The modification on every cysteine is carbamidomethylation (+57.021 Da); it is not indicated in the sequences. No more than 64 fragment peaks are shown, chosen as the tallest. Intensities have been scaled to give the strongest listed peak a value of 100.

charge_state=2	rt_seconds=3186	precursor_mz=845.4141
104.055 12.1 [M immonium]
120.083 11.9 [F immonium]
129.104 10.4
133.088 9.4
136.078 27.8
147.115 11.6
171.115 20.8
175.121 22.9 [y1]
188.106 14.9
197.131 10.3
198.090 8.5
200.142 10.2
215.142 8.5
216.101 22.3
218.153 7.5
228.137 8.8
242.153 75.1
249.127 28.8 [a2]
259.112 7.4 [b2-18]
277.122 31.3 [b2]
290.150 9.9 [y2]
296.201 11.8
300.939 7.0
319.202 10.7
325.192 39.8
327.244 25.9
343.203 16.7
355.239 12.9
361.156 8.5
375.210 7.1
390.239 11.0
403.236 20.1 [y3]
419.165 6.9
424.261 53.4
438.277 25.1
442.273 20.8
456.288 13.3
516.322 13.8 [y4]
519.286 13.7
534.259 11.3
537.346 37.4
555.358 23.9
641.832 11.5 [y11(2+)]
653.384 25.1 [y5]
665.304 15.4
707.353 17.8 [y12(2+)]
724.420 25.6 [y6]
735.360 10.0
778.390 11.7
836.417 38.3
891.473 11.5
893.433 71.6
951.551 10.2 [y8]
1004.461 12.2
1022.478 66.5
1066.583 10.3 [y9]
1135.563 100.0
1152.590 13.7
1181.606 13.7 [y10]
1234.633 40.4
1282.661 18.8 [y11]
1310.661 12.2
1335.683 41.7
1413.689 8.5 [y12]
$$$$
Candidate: EFMTDDNLAHIIDR, 0.99
Modifications: none | Chemical formula: C72H112N20O25S | Share of listed intensity explained: 22% | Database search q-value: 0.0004 | Organism: Brochothrix thermosphacta | Order not shown by the fragments: E1-F2, N7-L8

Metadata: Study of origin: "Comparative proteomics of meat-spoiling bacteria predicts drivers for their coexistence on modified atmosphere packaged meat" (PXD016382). The enzyme used for digestion was trypsin. Measured on Q Exactive HF-X (HCD).